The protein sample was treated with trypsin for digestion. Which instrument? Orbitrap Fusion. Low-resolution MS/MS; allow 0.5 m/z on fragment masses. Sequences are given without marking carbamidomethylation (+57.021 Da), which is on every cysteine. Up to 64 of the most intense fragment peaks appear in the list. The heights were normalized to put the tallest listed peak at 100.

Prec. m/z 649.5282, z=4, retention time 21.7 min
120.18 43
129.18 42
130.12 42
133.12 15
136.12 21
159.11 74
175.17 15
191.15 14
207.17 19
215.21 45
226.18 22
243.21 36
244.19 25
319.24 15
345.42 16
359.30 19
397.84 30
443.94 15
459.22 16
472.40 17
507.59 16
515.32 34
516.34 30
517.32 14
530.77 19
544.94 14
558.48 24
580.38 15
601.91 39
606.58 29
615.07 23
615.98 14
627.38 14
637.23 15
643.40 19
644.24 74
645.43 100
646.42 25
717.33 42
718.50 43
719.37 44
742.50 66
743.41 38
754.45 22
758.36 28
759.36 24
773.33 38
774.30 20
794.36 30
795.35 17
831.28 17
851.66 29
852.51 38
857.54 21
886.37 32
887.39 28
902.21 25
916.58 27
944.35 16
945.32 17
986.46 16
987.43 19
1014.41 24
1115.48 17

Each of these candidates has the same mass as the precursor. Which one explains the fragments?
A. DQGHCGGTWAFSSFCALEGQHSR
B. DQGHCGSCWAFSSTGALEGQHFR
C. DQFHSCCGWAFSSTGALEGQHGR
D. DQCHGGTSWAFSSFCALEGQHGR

The peptide is DQGHCGSCWAFSSTGALEGQHFR (B). In terms of matched b and y ions, the counts are 3 for A, 21 for B, 5 for C and 3 for D.

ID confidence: near certain, 99%
Labelled peaks: 175.17 y(1) | 459.22 y(3) | 644.24 y(5) | 773.33 y(6) | 886.37 y(7) | 443.94 y(7)^2 | 1014.41 y(9) | 1115.48 y(10) | 558.48 y(10)^2 | 601.91 y(11)^2 | 754.45 y(14)^2 | 902.21 b(8) | 544.94 b(9)^2 | 580.38 b(10)^2 | 120.18 Imm-F | 159.11 Imm-W | 774.30 y(6) isotope